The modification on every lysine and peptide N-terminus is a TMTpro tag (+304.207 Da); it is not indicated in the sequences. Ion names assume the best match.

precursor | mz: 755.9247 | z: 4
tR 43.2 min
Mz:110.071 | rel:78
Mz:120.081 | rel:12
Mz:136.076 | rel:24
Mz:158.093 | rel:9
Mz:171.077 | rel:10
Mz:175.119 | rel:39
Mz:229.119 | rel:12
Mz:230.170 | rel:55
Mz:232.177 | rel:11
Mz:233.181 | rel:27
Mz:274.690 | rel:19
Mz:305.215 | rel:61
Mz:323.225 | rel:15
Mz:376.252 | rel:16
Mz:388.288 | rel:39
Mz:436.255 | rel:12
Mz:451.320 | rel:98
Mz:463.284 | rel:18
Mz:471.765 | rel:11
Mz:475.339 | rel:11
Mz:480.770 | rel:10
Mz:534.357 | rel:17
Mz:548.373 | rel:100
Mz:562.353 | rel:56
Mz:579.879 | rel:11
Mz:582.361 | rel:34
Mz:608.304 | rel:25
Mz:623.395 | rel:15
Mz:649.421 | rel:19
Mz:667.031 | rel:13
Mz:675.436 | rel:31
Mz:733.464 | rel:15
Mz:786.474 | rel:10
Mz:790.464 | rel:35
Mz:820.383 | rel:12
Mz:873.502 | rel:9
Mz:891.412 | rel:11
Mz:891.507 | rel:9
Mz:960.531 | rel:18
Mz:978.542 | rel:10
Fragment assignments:
y2	548.373
y1	451.320
intact tag	305.215
b3	562.353
b5	790.464
b4	675.436
y3	649.421
y2++	274.690
b2	463.284
b7-H2O	960.531
a3	534.357
b1	376.252
y8++	733.464
int. LD	229.119
b7	978.542
b6	891.507
b6-H2O	873.502
Match: ASVLDTSMSAGSGSPSKTVTPK [99%]
Mods: only the fixed ones | Precursor mass error: +0.5 ppm | Matched intensity: 52% | Bond coverage: 11 of 21 | Stretches of unproven order: M8-S14, P15-V19

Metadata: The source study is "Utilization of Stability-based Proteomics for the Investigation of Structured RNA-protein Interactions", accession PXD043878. Sample origin: Homo sapiens. Sample details: strain: LNCaP; material: nuclear lysate. The sample was digested using trypsin. The spectra come from Orbitrap Exploris 480, and fragmentation was by HCD.